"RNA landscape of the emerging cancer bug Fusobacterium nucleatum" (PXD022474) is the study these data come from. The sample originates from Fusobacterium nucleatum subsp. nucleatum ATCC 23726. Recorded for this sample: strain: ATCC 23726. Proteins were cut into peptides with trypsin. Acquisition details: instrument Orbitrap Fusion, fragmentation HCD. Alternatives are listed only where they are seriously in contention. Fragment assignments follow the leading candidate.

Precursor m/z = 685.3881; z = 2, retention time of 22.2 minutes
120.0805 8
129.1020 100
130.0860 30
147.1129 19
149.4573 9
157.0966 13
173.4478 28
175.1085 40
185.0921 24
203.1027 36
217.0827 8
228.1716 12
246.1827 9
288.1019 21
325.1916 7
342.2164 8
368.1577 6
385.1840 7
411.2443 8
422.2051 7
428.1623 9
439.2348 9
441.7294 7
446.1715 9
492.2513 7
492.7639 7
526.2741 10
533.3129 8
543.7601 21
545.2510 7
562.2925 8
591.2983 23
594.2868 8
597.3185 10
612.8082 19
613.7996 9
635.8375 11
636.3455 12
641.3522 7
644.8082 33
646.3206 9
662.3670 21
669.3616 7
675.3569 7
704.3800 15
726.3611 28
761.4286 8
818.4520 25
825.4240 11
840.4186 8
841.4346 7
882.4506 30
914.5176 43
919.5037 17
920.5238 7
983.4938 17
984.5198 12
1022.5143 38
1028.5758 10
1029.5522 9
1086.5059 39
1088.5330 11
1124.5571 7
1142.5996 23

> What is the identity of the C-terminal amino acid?
K (lysine).

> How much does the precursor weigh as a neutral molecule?
1368.762 Da, the result of (m/z minus 1.00728) times 2.

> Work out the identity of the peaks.
147.11 [y1]; 246.18 [y2]; 591.30 [y5]; 704.38 [y6]; 914.52 [y8]; 1028.58 [y9]; 1142.60 [y10]; 228.17 [b2]; 342.22 [b3]; 129.10 [y1-H2O]; 130.09 [y1-NH3]; 325.19 [b3-NH3]; 439.23 [b4-NH3]

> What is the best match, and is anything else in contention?
VKNNPIISEEVK
Conf.: secure
Also possible: none found

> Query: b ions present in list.
b2 and b3.

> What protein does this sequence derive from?
Putative iron-sulfur cluster-binding protein (HMPREF0397_1653, D5REL8), residues 170 to 181.

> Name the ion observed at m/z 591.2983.
At m/z 591.2983: y5, corresponding to the last 5 residues (SEEVK), charge 1+.

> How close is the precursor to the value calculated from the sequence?
The calculated m/z equals 685.3879; accordingly, the error equals +0.3 ppm.